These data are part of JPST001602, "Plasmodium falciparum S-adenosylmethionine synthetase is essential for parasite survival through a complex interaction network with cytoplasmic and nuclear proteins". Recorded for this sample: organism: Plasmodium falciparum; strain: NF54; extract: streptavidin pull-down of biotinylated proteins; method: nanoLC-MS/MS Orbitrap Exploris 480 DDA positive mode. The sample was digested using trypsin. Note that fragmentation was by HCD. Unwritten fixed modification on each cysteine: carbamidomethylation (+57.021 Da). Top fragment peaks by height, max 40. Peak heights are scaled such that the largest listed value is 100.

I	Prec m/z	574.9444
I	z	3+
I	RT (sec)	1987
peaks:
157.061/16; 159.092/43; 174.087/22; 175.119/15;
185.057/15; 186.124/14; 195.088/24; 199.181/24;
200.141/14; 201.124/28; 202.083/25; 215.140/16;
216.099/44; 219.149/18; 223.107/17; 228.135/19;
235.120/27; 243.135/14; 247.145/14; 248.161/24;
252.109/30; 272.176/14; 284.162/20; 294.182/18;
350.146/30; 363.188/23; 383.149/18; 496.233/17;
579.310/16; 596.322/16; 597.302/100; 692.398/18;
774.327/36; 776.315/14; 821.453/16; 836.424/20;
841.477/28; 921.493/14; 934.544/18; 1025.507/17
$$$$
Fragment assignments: {"y7": 836.424, "b2 +NH": 252.109, "b3 +M": 383.149, "b4 +L": 496.233, "b6 +YD": 774.327}
Candidates, best first:
* NHMLYDLSTLEQMK 0.90
PTMs: none | Chemical formula: C74H119N19O24S2 | Precursor error: -0.2 ppm | Explained intensity: 13% | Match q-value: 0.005